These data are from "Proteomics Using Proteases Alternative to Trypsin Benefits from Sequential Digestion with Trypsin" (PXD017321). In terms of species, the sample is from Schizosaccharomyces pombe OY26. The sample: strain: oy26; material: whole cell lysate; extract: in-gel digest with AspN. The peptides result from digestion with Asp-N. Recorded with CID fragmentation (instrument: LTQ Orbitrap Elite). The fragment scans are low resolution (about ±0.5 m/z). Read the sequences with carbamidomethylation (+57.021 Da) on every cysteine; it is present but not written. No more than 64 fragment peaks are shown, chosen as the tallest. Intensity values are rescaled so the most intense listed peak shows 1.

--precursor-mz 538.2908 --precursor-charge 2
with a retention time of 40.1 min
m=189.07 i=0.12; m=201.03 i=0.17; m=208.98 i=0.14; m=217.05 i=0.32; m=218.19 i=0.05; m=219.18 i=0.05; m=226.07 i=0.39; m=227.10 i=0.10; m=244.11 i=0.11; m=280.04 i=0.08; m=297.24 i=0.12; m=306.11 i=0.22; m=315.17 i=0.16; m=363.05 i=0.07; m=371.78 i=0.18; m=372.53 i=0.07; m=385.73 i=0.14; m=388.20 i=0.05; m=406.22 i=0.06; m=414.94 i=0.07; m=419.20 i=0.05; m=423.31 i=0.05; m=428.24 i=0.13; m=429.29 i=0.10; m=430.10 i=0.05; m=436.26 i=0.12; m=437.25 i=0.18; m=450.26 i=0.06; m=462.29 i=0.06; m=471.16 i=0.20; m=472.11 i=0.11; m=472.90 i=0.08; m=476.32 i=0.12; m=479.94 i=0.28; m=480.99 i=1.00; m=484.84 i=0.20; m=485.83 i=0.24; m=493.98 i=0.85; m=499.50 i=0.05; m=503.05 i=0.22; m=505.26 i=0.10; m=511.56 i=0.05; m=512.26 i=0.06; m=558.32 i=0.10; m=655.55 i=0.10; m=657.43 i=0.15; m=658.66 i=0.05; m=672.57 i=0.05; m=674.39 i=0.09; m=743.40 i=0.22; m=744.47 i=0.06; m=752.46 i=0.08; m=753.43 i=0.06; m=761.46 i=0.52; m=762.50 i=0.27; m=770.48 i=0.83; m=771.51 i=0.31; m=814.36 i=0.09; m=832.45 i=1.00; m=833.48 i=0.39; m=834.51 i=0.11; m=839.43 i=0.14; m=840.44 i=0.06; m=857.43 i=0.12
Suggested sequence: DKASRVISEA (prob. 99%)
Modified residues: none | Error: +0.1 ppm | Explained intensity: 60% | Bond coverage: 9 of 9 | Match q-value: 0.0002 | Protein's organism: Schizosaccharomyces pombe | Precursor neutral mass: 1074.567 Da
Annotated peaks:
m=189.07 i=0.12 <n/a>; m=201.03 i=0.17 <n/a>; m=208.98 i=0.14 <n/a>; m=217.05 i=0.32 <n/a>; m=218.19 i=0.05 <n/a>; m=219.18 i=0.05 <y2>; m=226.07 i=0.39 <b2-18>; m=227.10 i=0.10 <n/a>; m=244.11 i=0.11 <b2>; m=280.04 i=0.08 <n/a>; m=297.24 i=0.12 <b3-18>; m=306.11 i=0.22 <y3>; m=315.17 i=0.16 <b3>; m=363.05 i=0.07 <n/a>; m=371.78 i=0.18 <n/a>; m=372.53 i=0.07 <n/a>; m=385.73 i=0.14 <n/a>; m=388.20 i=0.05 <n/a>; m=406.22 i=0.06 <n/a>; m=414.94 i=0.07 <n/a>; m=419.20 i=0.05 <y4>; m=423.31 i=0.05 <n/a>; m=428.24 i=0.13 <n/a>; m=429.29 i=0.10 <n/a>; m=430.10 i=0.05 <n/a>; m=436.26 i=0.12 <n/a>; m=437.25 i=0.18 <n/a>; m=450.26 i=0.06 <n/a>; m=462.29 i=0.06 <n/a>; m=471.16 i=0.20 <n/a>; m=472.11 i=0.11 <n/a>; m=472.90 i=0.08 <n/a>; m=476.32 i=0.12 <n/a>; m=479.94 i=0.28 <n/a>; m=480.99 i=1.00 <y9(2+)>; m=484.84 i=0.20 <n/a>; m=485.83 i=0.24 <n/a>; m=493.98 i=0.85 <b9(2+)>; m=499.50 i=0.05 <n/a>; m=503.05 i=0.22 <n/a>; m=505.26 i=0.10 <n/a>; m=511.56 i=0.05 <n/a>; m=512.26 i=0.06 <n/a>; m=558.32 i=0.10 <b5>; m=655.55 i=0.10 <n/a>; m=657.43 i=0.15 <b6>; m=658.66 i=0.05 <n/a>; m=672.57 i=0.05 <n/a>; m=674.39 i=0.09 <y6>; m=743.40 i=0.22 <y7-18>; m=744.47 i=0.06 <n/a>; m=752.46 i=0.08 <b7-18>; m=753.43 i=0.06 <n/a>; m=761.46 i=0.52 <y7>; m=762.50 i=0.27 <y7 isotope>; m=770.48 i=0.83 <b7>; m=771.51 i=0.31 <b7 isotope>; m=814.36 i=0.09 <n/a>; m=832.45 i=1.00 <y8>; m=833.48 i=0.39 <y8 isotope>; m=834.51 i=0.11 <n/a>; m=839.43 i=0.14 <b8-18>; m=840.44 i=0.06 <n/a>; m=857.43 i=0.12 <b8>